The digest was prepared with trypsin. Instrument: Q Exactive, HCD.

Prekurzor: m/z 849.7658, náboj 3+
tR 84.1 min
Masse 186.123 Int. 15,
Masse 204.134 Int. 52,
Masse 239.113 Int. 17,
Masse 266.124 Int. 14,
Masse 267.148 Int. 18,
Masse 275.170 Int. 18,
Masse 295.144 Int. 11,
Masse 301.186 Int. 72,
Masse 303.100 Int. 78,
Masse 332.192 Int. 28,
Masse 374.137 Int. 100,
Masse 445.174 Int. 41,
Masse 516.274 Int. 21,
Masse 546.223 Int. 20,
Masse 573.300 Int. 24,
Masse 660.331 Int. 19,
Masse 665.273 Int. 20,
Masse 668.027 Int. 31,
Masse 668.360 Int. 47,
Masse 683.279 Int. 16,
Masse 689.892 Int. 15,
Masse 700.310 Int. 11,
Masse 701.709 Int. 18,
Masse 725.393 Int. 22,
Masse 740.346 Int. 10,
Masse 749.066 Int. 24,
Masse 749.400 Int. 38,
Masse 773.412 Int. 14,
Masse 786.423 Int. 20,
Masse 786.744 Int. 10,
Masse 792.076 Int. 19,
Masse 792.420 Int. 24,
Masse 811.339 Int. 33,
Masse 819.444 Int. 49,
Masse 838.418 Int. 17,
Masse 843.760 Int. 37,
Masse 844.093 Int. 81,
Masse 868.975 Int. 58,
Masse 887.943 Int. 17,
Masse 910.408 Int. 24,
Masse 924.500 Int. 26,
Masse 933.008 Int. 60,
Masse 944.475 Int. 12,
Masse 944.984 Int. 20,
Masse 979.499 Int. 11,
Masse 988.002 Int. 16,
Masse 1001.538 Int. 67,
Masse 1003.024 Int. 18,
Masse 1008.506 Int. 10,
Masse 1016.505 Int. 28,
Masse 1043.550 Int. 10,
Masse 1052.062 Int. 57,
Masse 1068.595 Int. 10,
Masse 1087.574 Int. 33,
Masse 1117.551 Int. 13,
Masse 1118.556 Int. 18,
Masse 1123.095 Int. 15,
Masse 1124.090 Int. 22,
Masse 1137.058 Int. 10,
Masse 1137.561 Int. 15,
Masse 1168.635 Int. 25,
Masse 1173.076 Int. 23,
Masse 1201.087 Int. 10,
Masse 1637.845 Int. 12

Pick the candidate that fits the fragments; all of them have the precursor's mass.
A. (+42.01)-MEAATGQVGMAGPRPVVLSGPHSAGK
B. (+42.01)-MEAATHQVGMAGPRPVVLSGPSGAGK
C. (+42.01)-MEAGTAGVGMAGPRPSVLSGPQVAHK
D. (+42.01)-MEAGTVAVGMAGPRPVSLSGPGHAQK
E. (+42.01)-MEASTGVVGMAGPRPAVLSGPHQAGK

(+42.01)-MEAATHQVGMAGPRPVVLSGPSGAGK, labeled B.

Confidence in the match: 99%
Fragment ions: 186.123 y2-H2O; 204.134 y2; 239.113 internal TH; 266.124 internal HQ; 275.170 y3; 303.100 b2; 332.192 y4; 374.137 b3; 445.174 b4; 516.274 y6; 546.223 b5; 573.300 y7; 660.331 y8; 665.273 b6-H2O; 683.279 b6; 689.892 y15(2+); 740.346 b14(2+); 749.066 y24(3+); 749.400 y24(3+) 13C; 773.412 y9; 792.076 y25(3+); 811.339 b7; 819.444 y18(2+); 838.418 b16(2+); 843.760 precursor-H2O(3+); 844.093 precursor-NH3(3+); 868.975 y19(2+); 887.943 b17(2+); 910.408 b8; 924.500 y20-NH3(2+); 933.008 y20(2+); 944.475 b18(2+); 944.984 b18(2+) 13C; 979.499 b19-NH3(2+); 988.002 b19(2+); 1001.538 y21(2+); 1016.505 b20(2+); 1043.550 y22-NH3(2+); 1052.062 y22(2+); 1068.595 y12; 1087.574 y23(2+); 1123.095 y24(2+); 1137.058 b23(2+); 1137.561 b23(2+) 13C; 1201.087 b25(2+)